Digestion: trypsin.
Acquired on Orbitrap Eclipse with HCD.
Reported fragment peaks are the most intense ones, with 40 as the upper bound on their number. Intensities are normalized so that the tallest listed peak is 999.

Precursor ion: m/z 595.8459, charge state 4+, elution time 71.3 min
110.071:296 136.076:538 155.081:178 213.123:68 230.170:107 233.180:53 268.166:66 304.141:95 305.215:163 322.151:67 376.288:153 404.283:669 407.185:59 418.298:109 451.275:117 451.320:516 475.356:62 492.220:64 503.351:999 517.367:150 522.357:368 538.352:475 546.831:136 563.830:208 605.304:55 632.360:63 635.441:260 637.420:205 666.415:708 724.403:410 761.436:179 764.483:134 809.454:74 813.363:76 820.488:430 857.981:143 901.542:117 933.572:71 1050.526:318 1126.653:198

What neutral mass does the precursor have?
Subtract 1.00728 from the m/z and multiply the result by 4: 2379.354 Da.

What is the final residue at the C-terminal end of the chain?
That is lysine (K).

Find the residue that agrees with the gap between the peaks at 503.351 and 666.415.
For a gap of 163.064, the match is tyrosine (Y), with residue mass 163.063.

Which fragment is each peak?
451.320	y1
522.357	y2
635.441	y3
764.483	y4
901.542	y5
451.275	y5++
1126.653	y7
563.830	y7++
632.360	y8++
724.403	y10++
809.454	y12++
857.981	y13++
404.283	b1
503.351	b2
666.415	b3
820.488	b5
933.572	b6
376.288	a1
475.356	a2
155.081	int(PG)
268.166	int(PGL)
304.141	int(PSH-H2O)
322.151	int(PSH)
492.220	int(PQHE)
605.304	int(PQHEL)
110.071	immonium H
136.076	immonium Y
305.215	intact tag

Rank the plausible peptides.
[TMTpro]-VVYPGLPSHPQHELAK[TMTpro]
P(correct): 0.99
Not ruled out: none

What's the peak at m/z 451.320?
The identity of the m/z 451.320 peak is y1: the last residue (K), charge 1+.

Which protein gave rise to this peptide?
Cystathionine gamma-lyase (Cth, Q8VCN5), residues 288 to 303.